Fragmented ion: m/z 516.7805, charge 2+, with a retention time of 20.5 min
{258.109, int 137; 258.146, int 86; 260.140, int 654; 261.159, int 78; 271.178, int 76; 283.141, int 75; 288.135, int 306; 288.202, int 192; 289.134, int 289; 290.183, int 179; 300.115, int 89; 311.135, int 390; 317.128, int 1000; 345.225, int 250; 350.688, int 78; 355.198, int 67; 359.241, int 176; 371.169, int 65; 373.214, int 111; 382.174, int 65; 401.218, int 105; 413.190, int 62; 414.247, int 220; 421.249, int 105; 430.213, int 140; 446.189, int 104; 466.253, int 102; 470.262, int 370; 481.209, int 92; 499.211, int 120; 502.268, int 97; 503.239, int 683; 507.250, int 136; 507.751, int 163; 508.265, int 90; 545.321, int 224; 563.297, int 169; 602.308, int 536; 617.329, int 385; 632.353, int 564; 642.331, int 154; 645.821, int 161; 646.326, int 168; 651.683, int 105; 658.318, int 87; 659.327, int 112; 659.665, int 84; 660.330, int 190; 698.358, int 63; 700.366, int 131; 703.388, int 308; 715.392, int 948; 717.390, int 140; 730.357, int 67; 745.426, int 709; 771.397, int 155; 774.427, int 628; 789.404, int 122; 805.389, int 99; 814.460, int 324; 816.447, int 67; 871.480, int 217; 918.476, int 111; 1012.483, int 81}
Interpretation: TWKFPEPK 99%
Chemical formula: C51H73N11O12
Explained intensity: 25%
Neutral mass: 1031.546 Da
Stretches of unproven order: P7-K8
Fragment matches:
373.214: y3
470.262: y4
617.329: y5
745.426: y6
466.253: y7²⁺
288.135: b2
563.297: b4
789.404: b6
355.198: y3-H2O
642.331: b5-H2O
771.397: b6-H2O
260.140: a2
508.265: prec-NH3²⁺
502.268: int KFPE

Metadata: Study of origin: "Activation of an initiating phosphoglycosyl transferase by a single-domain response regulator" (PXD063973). The sample was sourced from Myxococcus xanthus DK 1622. Sample details: strain: DK1622 background; material: cells. Peptides were produced with trypsin as the protease. Spectra were acquired by HCD fragmentation; the instrument was Orbitrap Exploris 480.